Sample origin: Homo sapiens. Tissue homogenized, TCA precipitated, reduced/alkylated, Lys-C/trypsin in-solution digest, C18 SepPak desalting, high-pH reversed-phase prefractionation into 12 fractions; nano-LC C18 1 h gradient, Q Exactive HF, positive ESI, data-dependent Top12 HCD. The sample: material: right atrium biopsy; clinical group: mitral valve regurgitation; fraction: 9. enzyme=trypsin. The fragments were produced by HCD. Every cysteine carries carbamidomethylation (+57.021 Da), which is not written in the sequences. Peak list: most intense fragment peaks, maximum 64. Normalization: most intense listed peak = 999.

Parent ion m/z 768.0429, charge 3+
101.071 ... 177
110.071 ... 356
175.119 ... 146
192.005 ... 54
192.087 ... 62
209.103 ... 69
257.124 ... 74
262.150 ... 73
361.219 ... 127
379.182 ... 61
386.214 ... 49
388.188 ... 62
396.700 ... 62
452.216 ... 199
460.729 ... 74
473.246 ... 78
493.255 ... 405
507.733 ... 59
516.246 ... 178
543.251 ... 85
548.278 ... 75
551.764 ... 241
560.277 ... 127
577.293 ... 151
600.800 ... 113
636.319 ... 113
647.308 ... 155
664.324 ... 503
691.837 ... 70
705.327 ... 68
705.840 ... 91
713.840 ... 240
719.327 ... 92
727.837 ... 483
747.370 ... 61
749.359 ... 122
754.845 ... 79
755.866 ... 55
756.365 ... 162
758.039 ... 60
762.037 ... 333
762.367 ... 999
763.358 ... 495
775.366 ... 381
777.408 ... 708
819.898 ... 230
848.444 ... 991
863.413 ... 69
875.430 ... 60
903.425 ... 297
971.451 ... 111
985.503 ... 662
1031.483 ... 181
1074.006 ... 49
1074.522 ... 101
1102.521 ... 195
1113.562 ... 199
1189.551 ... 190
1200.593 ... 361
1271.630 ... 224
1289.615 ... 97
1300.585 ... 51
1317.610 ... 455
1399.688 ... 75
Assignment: RASASSSQQQASQHALSSEVSR
Confidence: near certain
Lower-ranked matches: nothing close
Mods: none
Elemental formula: C90H152N34O37
Calculated mass: 2301.1058 Da
Intensity explained: 92%
Backbone bonds with an ion: 17 of 21
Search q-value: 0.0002
From protein: Myomesin-1 (MYOM1, P52179)
Location: 63-84
Species: Homo sapiens
Identified fragments: y1 +R 175.119, y2 +S 262.150, y3 +V 361.219, y5 +SE 577.293, y6 +S 664.324, y7 +L 777.408, y8 +A 848.444, y9 +H 985.503, y9 2+ 493.255, y10 +Q 1113.562, y11 +S 1200.593, y11 2+ 600.800, y12 +A 1271.630, y12 2+ 636.319, y13 +Q 1399.688, b4 386.214, b5 +S 473.246, b6 +S 560.277, b7 +S 647.308, b8 +Q 775.366, b8 2+ 388.188, b9 +Q 903.425, b9 2+ 452.216, b10 +Q 1031.483, b10 2+ 516.246, b11 +A 1102.521, b11 2+ 551.764, b12 +S 1189.551, b13 +Q 1317.610, b14 2+ +H 727.837, b15 2+ +A 763.358, b16 2+ +L 819.898, b17 2+ +S 863.413, b19 2+ +SE 971.451, y10-H2O 2+ 548.278, y13-NH3 2+ 691.837, y14-NH3 2+ 755.866, b6-NH3 543.251, b8-H2O 2+ 379.182, b10-NH3 2+ 507.733, b13-NH3 1300.585, b14-NH3 2+ 719.327, b15-NH3 2+ 754.845, a8 747.370, a9 875.430, a11 1074.522, a13 1289.615, precursor-H2O 3+ 762.037, precursor-NH3 3+ 762.367, int HA 209.103, int QQ 257.124, Q immonium 101.071, H immonium 110.071